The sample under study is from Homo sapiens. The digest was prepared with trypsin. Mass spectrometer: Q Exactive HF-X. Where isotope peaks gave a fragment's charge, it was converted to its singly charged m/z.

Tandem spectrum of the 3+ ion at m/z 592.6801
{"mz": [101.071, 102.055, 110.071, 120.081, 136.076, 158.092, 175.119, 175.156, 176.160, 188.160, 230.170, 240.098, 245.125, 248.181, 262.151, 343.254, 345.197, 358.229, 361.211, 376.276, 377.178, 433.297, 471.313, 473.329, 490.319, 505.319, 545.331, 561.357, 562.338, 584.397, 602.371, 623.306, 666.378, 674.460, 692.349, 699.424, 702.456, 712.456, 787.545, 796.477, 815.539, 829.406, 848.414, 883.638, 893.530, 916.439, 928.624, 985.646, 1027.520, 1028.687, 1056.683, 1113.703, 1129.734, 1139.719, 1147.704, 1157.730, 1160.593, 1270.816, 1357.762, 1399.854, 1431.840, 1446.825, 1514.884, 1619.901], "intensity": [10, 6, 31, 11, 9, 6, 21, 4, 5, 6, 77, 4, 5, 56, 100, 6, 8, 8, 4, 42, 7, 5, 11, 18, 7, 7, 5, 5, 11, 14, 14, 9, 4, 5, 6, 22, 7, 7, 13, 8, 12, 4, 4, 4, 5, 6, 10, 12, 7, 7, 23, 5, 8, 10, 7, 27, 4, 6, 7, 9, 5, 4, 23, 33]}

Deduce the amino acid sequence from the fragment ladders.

Taking the precursor at m/z 592.6801 with its charge of 3+, we get a neutral mass of 1775.018 Da.

y ions in order from the C-terminus, measured from water plus a proton (19.018):
y1 175.119: +156.101 = R
y2 262.151: +87.032 = S
y3 377.178: +115.027 = maybe D
y? 848.414: +471.236 = a gap of unknown composition
y? 1431.840: +583.426 = a gap of unknown composition
The whole peptide (MH+) lies 344.19 above the last y ion, matching D with the terminal +229.16

Start at 1.007 (a proton) and follow the b series from the N-terminus:
b1 345.197: +344.190 = D with the terminal +229.16
b2 702.456: +357.259 = K(+229.16)
b3 815.539: +113.083 = L/I
b4 928.624: +113.085 = L/I
b5 985.646: +57.022 = G
b6 1056.683: +71.037 = A
b7 1157.730: +101.047 = T
b8 1270.816: +113.086 = L/I
b9 1399.854: +129.038 = E
b10 1514.884: +115.030 = maybe D
Gap from the last b ion to MH+ - H2O: 243.13 = a gap, perhaps R + S

These steps get as far as [+229.1629]-DK[+229.1629]LLGATLE{115.030}SR, leaving the gaps open. L is written for L/I.

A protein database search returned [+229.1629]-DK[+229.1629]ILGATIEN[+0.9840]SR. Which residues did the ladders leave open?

115.030 Da is N[+0.9840], whose residues add up to 115.027.
Its calculated mass is 1775.019 Da, and the precursor gives 1775.018.

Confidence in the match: almost certain, 99%
Labelled peaks:
imm E	102.055
y1-NH3	158.092
y1	175.119
whole tag	230.170
y2-NH3	245.125
y2	262.151
b1	345.197
y3	377.178
a2	674.460
b2	702.456
a3	787.545
b3	815.539
y8	848.414
b4	928.624
b5	985.646
a6	1028.687
b6	1056.683
a7	1129.734
b7-H2O	1139.719
b7	1157.730
b8	1270.816
b9	1399.854
y11	1431.840
b10	1514.884